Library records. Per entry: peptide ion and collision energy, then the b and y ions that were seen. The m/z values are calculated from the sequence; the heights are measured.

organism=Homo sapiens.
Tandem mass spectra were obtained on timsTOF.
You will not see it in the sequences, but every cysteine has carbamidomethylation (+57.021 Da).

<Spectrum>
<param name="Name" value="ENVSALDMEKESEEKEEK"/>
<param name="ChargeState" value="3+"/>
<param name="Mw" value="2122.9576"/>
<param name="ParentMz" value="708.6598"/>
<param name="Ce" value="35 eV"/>
<mzs>698.319 755.833 812.375 847.893 891.409 997.965 1007.453</mzs>
<intensities>56 64 67 100 89 60 59</intensities>
<label>"y11++" "y12++" "y13++" "y14++" "y15++" "y17++" "y8"</label>
</Spectrum>

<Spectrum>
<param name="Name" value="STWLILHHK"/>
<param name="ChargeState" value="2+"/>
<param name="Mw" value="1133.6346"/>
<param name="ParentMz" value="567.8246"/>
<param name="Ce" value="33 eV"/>
<mzs>189.087 284.172 375.166 421.231 488.250 534.315 601.334 647.399 760.483 946.562</mzs>
<intensities>88 89 36 36 89 100 13 77 21 19</intensities>
<label>"b2" "y2" "b3" "y3" "b4" "y4" "b5" "y5" "y6" "y7"</label>
</Spectrum>

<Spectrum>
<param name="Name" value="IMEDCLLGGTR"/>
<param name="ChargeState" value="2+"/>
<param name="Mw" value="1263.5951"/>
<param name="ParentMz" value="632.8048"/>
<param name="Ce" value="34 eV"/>
<mzs>245.132 390.210 503.294 616.378 762.316 776.408 891.435 1020.478 1151.518</mzs>
<intensities>42 49 60 100 22 33 37 36 30</intensities>
<label>"b2" "y4" "y5" "y6" "b6" "y7" "y8" "y9" "y10"</label>
</Spectrum>

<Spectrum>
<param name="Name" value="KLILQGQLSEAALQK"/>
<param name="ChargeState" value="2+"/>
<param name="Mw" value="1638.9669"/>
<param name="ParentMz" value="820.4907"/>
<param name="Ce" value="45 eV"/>
<mzs>275.171 355.270 388.255 459.293 468.354 530.330 659.372 746.404 981.609 1044.568 1172.627 1252.726</mzs>
<intensities>73 96 81 94 57 65 100 69 61 75 62 42</intensities>
<label>"y2" "b3" "y3" "y4" "b4" "y5" "y6" "y7" "b9" "y10" "y11" "b12"</label>
</Spectrum>

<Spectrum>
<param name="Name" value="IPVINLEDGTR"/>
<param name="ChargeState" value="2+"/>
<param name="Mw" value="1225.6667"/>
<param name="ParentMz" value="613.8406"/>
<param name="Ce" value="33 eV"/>
<mzs>310.213 333.188 448.215 537.340 577.258 650.424 690.342 804.385 894.493 917.469 1016.537 1113.590</mzs>
<intensities>48 63 19 79 51 59 46 83 20 100 67 55</intensities>
<label>"b3" "y3" "y4" "b5" "y5" "b6" "y6" "y7" "b8" "y8" "y9" "y10"</label>
</Spectrum>

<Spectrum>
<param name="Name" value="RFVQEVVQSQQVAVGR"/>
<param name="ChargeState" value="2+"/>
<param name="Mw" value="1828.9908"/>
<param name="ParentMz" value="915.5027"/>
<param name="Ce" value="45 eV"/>
<mzs>402.246 759.415 858.483 1071.591 1073.574 1170.659 1201.632</mzs>
<intensities>70 100 92 88 96 19 51</intensities>
<label>"y4" "b6" "b7" "y10" "b9" "y11" "b10"</label>
</Spectrum>

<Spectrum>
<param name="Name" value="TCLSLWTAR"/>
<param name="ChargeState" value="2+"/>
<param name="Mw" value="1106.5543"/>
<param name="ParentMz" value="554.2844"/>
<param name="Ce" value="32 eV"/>
<mzs>262.086 375.170 533.283 646.367 733.399 846.483 1006.514</mzs>
<intensities>61 26 65 33 45 100 60</intensities>
<label>"b2" "b3" "y4" "y5" "y6" "y7" "y8"</label>
</Spectrum>